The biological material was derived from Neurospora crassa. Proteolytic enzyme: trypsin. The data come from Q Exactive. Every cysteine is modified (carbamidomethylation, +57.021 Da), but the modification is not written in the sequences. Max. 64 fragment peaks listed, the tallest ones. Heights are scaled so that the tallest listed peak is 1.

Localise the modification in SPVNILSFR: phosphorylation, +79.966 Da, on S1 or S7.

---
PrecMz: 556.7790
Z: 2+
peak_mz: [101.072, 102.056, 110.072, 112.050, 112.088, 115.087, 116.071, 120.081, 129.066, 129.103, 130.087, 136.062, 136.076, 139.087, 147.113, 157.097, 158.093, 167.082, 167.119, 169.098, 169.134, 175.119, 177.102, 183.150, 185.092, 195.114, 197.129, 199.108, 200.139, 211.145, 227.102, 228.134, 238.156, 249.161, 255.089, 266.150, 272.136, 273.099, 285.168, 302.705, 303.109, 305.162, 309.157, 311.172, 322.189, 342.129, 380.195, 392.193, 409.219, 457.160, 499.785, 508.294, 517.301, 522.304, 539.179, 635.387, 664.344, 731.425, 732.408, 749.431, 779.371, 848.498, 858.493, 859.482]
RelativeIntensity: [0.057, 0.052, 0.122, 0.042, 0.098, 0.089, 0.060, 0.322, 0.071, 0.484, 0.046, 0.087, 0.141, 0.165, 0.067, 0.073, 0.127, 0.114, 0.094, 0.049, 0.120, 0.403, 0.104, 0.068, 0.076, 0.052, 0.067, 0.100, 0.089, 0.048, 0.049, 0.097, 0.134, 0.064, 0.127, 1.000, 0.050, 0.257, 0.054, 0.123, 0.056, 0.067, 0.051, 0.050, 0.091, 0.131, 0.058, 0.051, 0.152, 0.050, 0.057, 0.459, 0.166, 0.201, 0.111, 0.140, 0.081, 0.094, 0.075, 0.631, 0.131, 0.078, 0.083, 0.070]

On the basis of y3 at 409.219, y4 at 522.304 and y6 at 749.431, the site that fits is S1, not S7. The modification is located at S1, i.e. S[Phospho]PVNILSFR.

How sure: secure, 99%
What each peak is:
175.119,y1
322.189,y2
409.219,y3
522.304,y4
635.387,y5
749.431,y6
848.498,y7
158.093,y1-NH3
305.162,y2-NH3
392.193,y3-NH3
731.425,y6-H2O
732.408,y6-NH3
167.082,b2-H3PO4
266.150,b3-H3PO4
380.195,b4-H3PO4
169.134,internal PV-CO
197.129,internal PV
200.139,internal NI-CO
228.134,internal NI
311.172,internal PVN
112.088,imm. R-NH3
120.081,imm. F